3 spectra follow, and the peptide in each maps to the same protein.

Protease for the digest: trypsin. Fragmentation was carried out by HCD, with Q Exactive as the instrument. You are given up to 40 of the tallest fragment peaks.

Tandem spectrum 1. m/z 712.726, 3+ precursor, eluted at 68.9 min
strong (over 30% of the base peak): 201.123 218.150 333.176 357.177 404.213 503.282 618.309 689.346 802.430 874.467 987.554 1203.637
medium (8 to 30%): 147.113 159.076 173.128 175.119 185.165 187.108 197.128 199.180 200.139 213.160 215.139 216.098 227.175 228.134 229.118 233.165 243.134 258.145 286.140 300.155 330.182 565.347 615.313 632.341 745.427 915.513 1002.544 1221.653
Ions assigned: 147.113 -> y1, 218.150 -> y2, 333.176 -> y3, 404.213 -> y4, 503.282 -> y5, 618.309 -> y6, 689.346 -> y7, 802.430 -> y8, 915.513 -> y9, 1002.544 -> y10, 632.341 -> b5, 745.427 -> b6, 874.467 -> b7, 987.554 -> b8, 1221.653 -> b10, 200.139 -> y2-18, 201.123 -> y2-17, 615.313 -> b5-17, 1203.637 -> b10-18, 199.180 -> internal LL-28, 215.139 -> internal IE-28, 227.175 -> internal LL, 228.134 -> internal NL, 243.134 -> internal IE, 286.140 -> internal AN[Deamidated]V, 300.155 -> internal LAN[Deamidated], 357.177 -> internal IEN
Possible sequences:
#1 KFIENLEIFSLLAN[Deamidated]VADAK, high, 99%

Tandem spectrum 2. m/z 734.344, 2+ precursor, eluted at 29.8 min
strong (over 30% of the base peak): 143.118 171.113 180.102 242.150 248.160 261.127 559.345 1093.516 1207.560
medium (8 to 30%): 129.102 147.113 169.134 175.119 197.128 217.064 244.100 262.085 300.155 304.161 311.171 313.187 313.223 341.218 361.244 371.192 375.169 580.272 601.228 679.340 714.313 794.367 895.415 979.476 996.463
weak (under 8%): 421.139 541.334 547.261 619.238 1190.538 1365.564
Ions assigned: 175.119 -> y1, 304.161 -> y2, 580.272 -> y4, 679.340 -> y5, 794.367 -> y6, 895.415 -> y7, 996.463 -> y8, 1093.516 -> y9, 547.261 -> y9^2+, 1207.560 -> y10, 261.127 -> b2, 375.169 -> b3, 1190.538 -> y10-17, 197.128 -> b2-64, 311.171 -> b3-64, 300.155 -> internal PTT
Possible sequences:
#1 IM[Oxidation]NPTTDVFEQ[Deamidated]R, high, 99%

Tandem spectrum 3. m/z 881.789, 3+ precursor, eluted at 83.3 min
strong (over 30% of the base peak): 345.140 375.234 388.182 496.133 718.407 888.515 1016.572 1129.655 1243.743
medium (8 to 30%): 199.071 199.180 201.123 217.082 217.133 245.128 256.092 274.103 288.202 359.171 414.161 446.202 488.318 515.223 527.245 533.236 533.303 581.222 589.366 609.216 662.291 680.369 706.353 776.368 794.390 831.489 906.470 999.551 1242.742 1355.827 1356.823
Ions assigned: 288.202 -> y2, 375.234 -> y3, 488.318 -> y4, 589.366 -> y5, 718.407 -> y6, 831.489 -> y7, 888.515 -> y8, 1016.572 -> y9, 1129.655 -> y10, 1242.742 -> y11, 1355.827 -> y12, 217.082 -> b2, 274.103 -> b3, 345.140 -> b4, 496.133 -> b5, 609.216 -> b6, 999.551 -> y9-17, 199.071 -> b2-18, 256.092 -> b3-18, 581.222 -> a6, 201.123 -> internal IS, 217.133 -> internal PF-28, 245.128 -> internal PF, 359.171 -> internal PFN, 446.202 -> internal SPFN, 706.353 -> internal PFNSFL, 1243.743 -> y11 isotope, 1356.823 -> y12 isotope
Possible sequences:
#1 DTGAC[Trioxidation]ISPFNSFLLLQGLETLSLR, fairly high, 90%

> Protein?
O-acetylhomoserine/O-acetylserine sulfhydrylase (Cthe_1842, A3DGI4, Acetivibrio thermocellus).

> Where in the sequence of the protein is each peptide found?
IMNPTTDVFEQR (60-71), DTGACISPFNSFLLLQGLETLSLR (271-294), KFIENLEIFSLLANVADAK (357-375).

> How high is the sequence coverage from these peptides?
In residues: 55 of 430, or 13%.